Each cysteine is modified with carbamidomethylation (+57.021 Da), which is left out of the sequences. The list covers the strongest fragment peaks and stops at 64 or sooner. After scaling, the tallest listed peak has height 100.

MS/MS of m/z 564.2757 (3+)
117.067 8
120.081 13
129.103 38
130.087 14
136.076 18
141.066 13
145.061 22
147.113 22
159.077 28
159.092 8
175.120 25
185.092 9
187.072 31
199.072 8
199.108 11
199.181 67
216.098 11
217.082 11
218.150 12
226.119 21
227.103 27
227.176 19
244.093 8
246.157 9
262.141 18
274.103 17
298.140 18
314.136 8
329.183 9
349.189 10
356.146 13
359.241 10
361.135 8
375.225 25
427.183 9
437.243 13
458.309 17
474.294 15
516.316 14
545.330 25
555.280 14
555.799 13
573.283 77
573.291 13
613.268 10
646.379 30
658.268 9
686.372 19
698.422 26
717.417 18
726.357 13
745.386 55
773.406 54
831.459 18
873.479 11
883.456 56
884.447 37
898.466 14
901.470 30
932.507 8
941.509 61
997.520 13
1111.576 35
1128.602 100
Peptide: SGESPEATTNATAVLDK [0.99]
Modified residues: none
Chemical formula: C69H115N19O30
Error: -0.3 ppm
Matched intensity: 21%
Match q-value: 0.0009
Taxon: Sordaria macrospora
Neutral mass: 1689.805 Da
Peaks accounted for: a2 at 117.067, y1-H2O at 129.103, y1-NH3 at 130.087, b2 at 145.061, y1 at 147.113, y2 at 262.141, b3 at 274.103, b4 at 361.135, y3 at 375.225, y4 at 474.294, y5 at 545.330, y6 at 646.379, b7 at 658.268, y7 at 717.417, y8 at 831.459, y9 at 932.507

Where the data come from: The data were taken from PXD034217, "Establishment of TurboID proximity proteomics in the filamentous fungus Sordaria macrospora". The sample derives from Sordaria macrospora. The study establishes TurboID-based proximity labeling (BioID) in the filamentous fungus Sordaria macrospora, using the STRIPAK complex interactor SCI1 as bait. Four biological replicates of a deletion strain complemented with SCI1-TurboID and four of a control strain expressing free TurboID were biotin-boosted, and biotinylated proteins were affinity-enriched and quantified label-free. Recorded for this sample: material: mycelium; medium: Sordaria Westergaard's medium with 50 nM biotin and 40 mg/L arginine; time: 4 days growth; treatment: biotin boost 10 µM, 30 min; extract: biotin affinity purification (Strep-Tactin). The protease used was trypsin. For these measurements the instrument was Q Exactive HF. These are deconvoluted peaks, so an ion of higher charge, the precursor included, can appear at its 1+ m/z.